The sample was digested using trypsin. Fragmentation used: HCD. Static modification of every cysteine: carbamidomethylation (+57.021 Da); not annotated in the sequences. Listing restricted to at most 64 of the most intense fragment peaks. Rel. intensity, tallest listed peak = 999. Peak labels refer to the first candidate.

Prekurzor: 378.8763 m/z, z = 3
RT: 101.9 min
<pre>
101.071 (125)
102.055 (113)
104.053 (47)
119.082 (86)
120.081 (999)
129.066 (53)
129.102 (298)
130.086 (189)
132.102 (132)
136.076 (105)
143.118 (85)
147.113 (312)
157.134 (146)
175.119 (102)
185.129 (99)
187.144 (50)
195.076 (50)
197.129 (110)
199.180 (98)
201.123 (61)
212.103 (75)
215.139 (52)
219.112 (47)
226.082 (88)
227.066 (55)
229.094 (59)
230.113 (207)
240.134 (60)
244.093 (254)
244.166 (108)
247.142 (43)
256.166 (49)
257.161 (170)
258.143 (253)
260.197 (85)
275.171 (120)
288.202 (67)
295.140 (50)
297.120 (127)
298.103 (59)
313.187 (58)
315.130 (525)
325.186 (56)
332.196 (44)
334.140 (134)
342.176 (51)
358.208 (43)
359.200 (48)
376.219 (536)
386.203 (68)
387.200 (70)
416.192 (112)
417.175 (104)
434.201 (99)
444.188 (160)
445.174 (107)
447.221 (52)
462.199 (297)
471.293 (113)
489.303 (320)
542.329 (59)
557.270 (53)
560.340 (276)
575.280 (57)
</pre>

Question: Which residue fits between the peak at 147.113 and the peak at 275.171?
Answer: Gap of 128.058 observed, consistent with residue mass 128.059 for glutamine (Q).

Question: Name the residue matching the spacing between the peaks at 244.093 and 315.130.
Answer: The observed gap, 71.037, agrees with the residue mass of alanine (A), 71.037.

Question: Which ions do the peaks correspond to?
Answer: y1 147.113, y2 275.171, y3 376.219, y4 489.303, y5 560.340, b2 244.093, b3 315.130, b4 462.199, b5 575.280, y1-H2O 129.102, y1-NH3 130.086, y2-H2O 257.161, y2-NH3 258.143, y3-H2O 358.208, y4-H2O 471.293, y5-H2O 542.329, b2-H2O 226.082, b2-NH3 227.066, b3-H2O 297.120, b3-NH3 298.103, b4-H2O 444.188, b4-NH3 445.174, b5-H2O 557.270, a1 101.071, a4 434.201, int LA-CO 157.134, int LA 185.129, int LT-CO 187.144, int LT-H2O 197.129, int TQ-H2O 212.103, int LT 215.139, int AF 219.112, int TQ 230.113, int AFL 332.196, int DAF 334.140, int DAFL 447.221, immonium F 120.081

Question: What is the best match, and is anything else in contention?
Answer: QDAFLALTQK - 99%

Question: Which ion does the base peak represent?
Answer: Ion immonium F is the peak at m/z 120.081: the immonium ion of phenylalanine.